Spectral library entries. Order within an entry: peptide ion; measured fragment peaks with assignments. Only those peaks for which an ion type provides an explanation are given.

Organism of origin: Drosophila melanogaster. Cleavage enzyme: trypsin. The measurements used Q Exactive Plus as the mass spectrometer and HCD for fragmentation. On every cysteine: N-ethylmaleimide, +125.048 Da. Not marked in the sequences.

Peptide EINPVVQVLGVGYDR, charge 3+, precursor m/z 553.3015
136.08=47 (Imm-Y), 169.13=72 (PV-CO internal), 171.11=32 (LG internal), 175.12=211 (y1), 185.17=26 (VL-CO internal), 197.13=149 (PV internal), 213.16=27 (VL internal), 214.12=28 (GVG internal),
215.14=180 (a2), 225.12=47 (b2-H2O), 228.13=90 (IN internal), 243.13=45 (b2), 296.20=49 (PVV internal), 311.17=72 (NPV internal), 339.17=84 (b3-H2O), 357.18=60 (b3),
410.24=41 (NPVV internal), 424.25=85 (INPV internal), 453.21=36 (y3), 494.76=33 (y9-H2O 2+), 510.23=394 (y4), 523.32=53 (PVVQV internal), 535.29=111 (b5-H2O), 609.30=139 (y5),
634.36=83 (b6-H2O), 649.30=32 (y6-NH3), 652.37=77 (b6), 666.32=999 (y6), 763.40=36 (b7-NH3), 779.40=344 (y7), 780.42=206 (b7), 861.48=40 (b8-H2O),
862.47=26 (b8-NH3), 878.47=106 (y8), 879.49=131 (b8), 1006.53=61 (y9), 1105.60=46 (y10)
Reliability: 0.99

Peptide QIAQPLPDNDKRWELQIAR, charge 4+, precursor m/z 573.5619
159.09=46 (Imm-W), 175.12=59 (y1), 183.15=159 (PL-CO internal), 200.10=89 (AQ internal), 211.14=68 (PL internal), 213.09=35 (PD internal), 214.16=110 (a2), 225.12=29 (b2-NH3),
242.15=48 (b2), 296.16=46 (b3-NH3), 313.19=85 (b3), 339.20=36 (QPL internal), 423.24=303 (b4-H2O), 441.25=98 (b4), 442.16=33 (PDND internal), 547.62=283 (y13 3+),
585.32=49 (y14 3+), 600.35=168 (y9 2+), 617.67=76 (y15 3+), 714.89=128 (y11 2+), 772.40=73 (y12 2+), 811.92=27 (y13-H2O 2+), 812.42=100 (y13-NH3 2+), 820.93=999 (y13 2+),
877.47=38 (y14 2+), 926.00=177 (y15 2+)
Reliability: 0.99

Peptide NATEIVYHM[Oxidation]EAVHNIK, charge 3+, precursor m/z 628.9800
130.09=134 (y1-NH3), 136.08=157 (Imm-Y), 147.11=167 (y1), 158.09=999 (a2), 169.06=111 (b2-NH3), 186.09=610 (b2), 203.10=94 (TE-CO internal), 215.14=94 (EI-CO internal),
228.13=91 (NI internal), 231.10=244 (TE internal), 243.13=75 (EI internal), 260.20=99 (y2), 269.12=168 (b3-H2O), 270.11=72 (b3-NH3), 287.14=91 (b3), 301.13=81 (YH internal),
344.18=186 (TEI internal), 374.24=149 (y3), 398.17=82 (b4-H2O), 443.25=74 (TEIV internal), 511.30=204 (y4), 547.78=210 (y9 2+), 610.37=106 (y5), 646.84=155 (y11-CH4SO 2+),
678.84=363 (y11 2+), 679.34=384 (y11 2+ M+1), 681.40=85 (y6), 703.38=116 (y12-CH4SO 2+), 735.38=391 (y12 2+), 767.91=167 (y13-CH4SO 2+), 790.90=142 (y13-H2O 2+), 791.40=165 (b7),
799.90=345 (y13 2+), 818.43=271 (y14-CH4SO 2+), 818.93=323 (y14-CH4SO 2+ M+1), 850.43=859 (y14 2+), 893.48=117 (y8-CH4SO), 957.48=96 (y8), 1094.54=88 (y9), 1257.61=126 (y10)
Reliability: 0.99

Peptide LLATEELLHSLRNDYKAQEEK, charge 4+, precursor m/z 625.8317
173.09=69 (AT internal), 199.18=659 (a2), 227.18=291 (b2), 276.16=70 (y2), 448.23=72 (y7 2+), 494.25=49 (y12 3+), 604.29=70 (y5), 658.34=66 (y16 3+),
701.36=125 (y17 3+), 735.04=269 (y18 3+), 740.87=124 (y12 2+), 758.72=999 (y19 3+), 796.41=182 (y20 3+), 809.40=300 (y13 2+), 865.94=160 (y14 2+), 922.49=127 (y15 2+),
987.01=142 (y16 2+), 1051.53=117 (y17 2+), 1102.05=69 (y18 2+)
Reliability: 0.99

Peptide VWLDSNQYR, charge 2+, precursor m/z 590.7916
84.05=196 (Imm-Q-NH3), 86.10=999 (Imm-L/I), 87.06=86 (Imm-N), 101.07=109 (Imm-Q), 136.08=450 (Imm-Y), 159.09=120 (Imm-W), 175.12=193 (y1), 258.16=319 (a2),
286.16=498 (b2), 667.32=239 (y5), 782.34=399 (y6), 895.43=891 (y7)
Reliability: 0.98